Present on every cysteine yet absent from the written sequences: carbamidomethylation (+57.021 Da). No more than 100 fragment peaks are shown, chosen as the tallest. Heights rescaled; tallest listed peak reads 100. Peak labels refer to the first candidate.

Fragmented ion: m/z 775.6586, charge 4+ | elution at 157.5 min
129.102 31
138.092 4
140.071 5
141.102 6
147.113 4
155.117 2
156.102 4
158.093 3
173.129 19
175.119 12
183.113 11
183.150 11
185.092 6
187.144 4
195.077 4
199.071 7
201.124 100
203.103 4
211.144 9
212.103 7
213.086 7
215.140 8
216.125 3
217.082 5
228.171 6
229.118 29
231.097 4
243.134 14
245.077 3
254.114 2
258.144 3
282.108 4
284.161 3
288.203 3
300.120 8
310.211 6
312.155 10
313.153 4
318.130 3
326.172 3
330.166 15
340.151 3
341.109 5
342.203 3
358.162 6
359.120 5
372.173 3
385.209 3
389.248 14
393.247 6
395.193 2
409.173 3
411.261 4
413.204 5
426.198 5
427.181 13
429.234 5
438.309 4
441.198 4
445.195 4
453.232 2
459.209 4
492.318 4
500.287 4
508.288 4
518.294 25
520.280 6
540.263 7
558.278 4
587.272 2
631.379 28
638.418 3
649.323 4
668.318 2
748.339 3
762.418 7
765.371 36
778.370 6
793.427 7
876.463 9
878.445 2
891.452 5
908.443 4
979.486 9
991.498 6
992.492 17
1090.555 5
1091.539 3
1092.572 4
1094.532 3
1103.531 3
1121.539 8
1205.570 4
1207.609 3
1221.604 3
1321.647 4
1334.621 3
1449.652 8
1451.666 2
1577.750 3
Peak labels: 158.093 (y1-NH3), 175.119 (y1), 183.150 (internal-PI-CO), 187.144 (internal-TL-CO), 199.071 (internal-ES-H2O), 201.124 (a2), 203.103 (internal-ET-CO), 211.144 (internal-PI), 213.086 (internal-ET-H2O), 215.140 (internal-TL), 217.082 (internal-ES), 228.171 (internal-VK), 229.118 (b2), 231.097 (internal-ET), 243.134 (internal-LE), 245.077 (internal-DE), 288.203 (y2), 310.211 (internal-PIV), 330.166 (a3), 340.151 (b3-H2O), 342.203 (internal-IEV), 358.162 (b3), 389.248 (y3), 411.261 (internal-PIVT), 427.181 (b4-H2O), 429.234 (internal-SIEV), 438.309 (internal-VKPI), 445.195 (b4), 459.209 (internal-ESIE), 500.287 (y4-H2O), 518.294 (y4), 540.263 (b5-H2O), 558.278 (b5), 631.379 (y5), 762.418 (y6), 876.463 (y7), 991.498 (y8), 1090.555 (y9), 1334.621 (y11), 1449.652 (y12), 1577.750 (y13)
Peptide: DLESIEVVKPIVTVKDEDVDNMLETLR
P(correct): 0.99
Modifications: none; Elemental formula: C134H227N33O48S; Monoisotopic mass: 3098.6057 Da; Precursor error: -0.1 ppm; Matched intensity: 55%; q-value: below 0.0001; Protein: Trigger factor (tig, B4EU52); Taxon: Proteus mirabilis; Precursor neutral mass: 3098.605 Da; Order not fixed by the main ion series: D1-L2, E6-V14, E17-D18

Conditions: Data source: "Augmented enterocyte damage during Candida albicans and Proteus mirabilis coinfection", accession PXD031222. Species listed for the study: Candida albicans and Proteus mirabilis HI4320. Sample conditions: strain: HI4320; medium: KBM cell culture medium; treatment: none (unconditioned medium); time: 5 h. Protein digestion was performed with trypsin. What were the spectra measured on? Q Exactive HF.